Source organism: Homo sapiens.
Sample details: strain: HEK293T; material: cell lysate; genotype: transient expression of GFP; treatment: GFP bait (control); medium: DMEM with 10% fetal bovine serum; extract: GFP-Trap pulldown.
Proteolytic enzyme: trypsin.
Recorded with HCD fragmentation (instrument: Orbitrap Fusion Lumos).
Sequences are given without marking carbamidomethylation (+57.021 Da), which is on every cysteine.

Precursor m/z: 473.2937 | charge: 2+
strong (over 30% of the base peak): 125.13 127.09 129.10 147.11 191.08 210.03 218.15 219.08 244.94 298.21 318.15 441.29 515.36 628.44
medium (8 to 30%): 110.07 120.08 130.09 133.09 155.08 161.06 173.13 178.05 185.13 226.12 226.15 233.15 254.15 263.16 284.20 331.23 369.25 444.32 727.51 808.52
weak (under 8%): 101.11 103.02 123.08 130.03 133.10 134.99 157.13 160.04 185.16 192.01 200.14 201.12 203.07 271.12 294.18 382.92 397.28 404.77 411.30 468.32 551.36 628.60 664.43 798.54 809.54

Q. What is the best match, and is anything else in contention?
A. M(ox)AVLALLAK (0.99)

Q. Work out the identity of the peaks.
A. 191.08 a2+, 628.44 y6+, 219.08 b2+, 218.15 y2+, 147.11 y1+, 129.10 y1-H2O+, 318.15 b3+, 515.36 y5+, 298.21 internal LAL, 441.29 parent-CH4SO++, 130.09 y1-NH3+, 254.15 b3-CH4SO+, 727.51 y7+, 331.23 y3+, 185.13 internal LA, 444.32 y4+, 284.20 internal AVL, 155.08 b2-CH4SO+, 369.25 internal ALLA, 551.36 b6-CH4SO+, 397.28 internal VLAL, 200.14 y2-H2O+, 798.54 y8+, 411.30 internal LALL, 157.13 internal LA-CO, 201.12 y2-NH3+, 101.11 imm(K)

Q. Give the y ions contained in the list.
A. y1, y2, y3, y4, y5, y6, y7 and y8.